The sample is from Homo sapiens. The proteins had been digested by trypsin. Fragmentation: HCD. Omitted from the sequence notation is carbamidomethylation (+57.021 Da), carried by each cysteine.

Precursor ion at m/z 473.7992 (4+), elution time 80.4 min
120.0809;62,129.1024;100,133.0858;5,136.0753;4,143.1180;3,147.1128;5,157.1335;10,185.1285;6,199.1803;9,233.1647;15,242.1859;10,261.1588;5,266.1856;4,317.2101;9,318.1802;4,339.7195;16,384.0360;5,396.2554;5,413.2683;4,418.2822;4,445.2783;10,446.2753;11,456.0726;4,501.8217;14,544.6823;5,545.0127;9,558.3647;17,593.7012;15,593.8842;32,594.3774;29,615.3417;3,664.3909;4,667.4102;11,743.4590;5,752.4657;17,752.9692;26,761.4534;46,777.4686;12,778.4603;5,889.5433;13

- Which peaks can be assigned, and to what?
  129.10 y1-H2O, 120.08 imm. F, 761.45 y6, 593.88 y10++, 752.97 y13++ isotope, 558.36 y9++, 752.47 y13++, 233.16 a2, 593.70 y15+++, 501.82 y8++, 889.54 y7, 777.47 b7, 446.28 b4, 667.41 y11++, 157.13 int(AI-CO), 445.28 y7++, 242.19 int(IK), 545.01 y14+++ isotope, 185.13 int(AI), 544.68 y14+++, 147.11 y1, 261.16 b2, 396.26 y10+++, 664.39 y5, 418.28 a4, 318.18 int(GIF)

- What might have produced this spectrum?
  IFKGIFAIIKPFLKEK
Certainty: 0.99
Alternative assignments: none close